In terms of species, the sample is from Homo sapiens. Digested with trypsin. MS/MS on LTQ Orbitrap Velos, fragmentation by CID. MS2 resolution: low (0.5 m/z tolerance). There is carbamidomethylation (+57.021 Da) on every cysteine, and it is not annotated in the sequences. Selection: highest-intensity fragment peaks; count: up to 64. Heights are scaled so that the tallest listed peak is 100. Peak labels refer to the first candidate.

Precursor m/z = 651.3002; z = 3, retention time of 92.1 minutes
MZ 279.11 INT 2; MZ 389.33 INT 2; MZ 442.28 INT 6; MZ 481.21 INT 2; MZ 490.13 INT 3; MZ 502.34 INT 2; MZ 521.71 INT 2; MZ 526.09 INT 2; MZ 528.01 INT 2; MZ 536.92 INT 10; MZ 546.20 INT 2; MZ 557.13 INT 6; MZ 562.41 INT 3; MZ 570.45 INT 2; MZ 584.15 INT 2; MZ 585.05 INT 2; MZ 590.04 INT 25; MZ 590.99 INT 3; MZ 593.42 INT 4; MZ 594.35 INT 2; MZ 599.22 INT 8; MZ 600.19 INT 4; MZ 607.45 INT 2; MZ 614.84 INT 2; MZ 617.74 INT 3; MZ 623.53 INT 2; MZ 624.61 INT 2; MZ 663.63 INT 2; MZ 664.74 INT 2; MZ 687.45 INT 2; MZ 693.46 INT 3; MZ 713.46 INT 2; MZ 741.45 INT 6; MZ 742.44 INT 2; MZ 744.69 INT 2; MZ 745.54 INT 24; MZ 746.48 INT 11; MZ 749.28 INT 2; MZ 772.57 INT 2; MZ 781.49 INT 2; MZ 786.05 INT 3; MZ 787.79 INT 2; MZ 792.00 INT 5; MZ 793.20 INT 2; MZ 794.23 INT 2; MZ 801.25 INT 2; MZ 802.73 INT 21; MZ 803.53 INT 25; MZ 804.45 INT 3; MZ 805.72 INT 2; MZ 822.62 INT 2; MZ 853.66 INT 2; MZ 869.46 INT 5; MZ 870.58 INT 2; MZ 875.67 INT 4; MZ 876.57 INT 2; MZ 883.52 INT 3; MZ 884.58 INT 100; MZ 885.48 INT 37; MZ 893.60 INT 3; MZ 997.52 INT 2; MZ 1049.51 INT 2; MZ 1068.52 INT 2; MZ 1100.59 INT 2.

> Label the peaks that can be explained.
y4 = 502.34, y7 = 883.52, y7^2 = 442.28, y10^2 = 599.22, y12^2 = 745.54, y13^2 = 802.73, y14^2 = 884.58, y14^3 = 590.04

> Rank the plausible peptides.
ALYDYEGQEHDELSFK[+8.0142]
Probability correct: 99%

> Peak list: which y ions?
y4, y7, y10, y12, y13 and y14.

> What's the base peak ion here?
m/z 884.58 is labelled y14^2, which refers to the last 14 residues (YDYEGQEHDELSFK), charge 2+.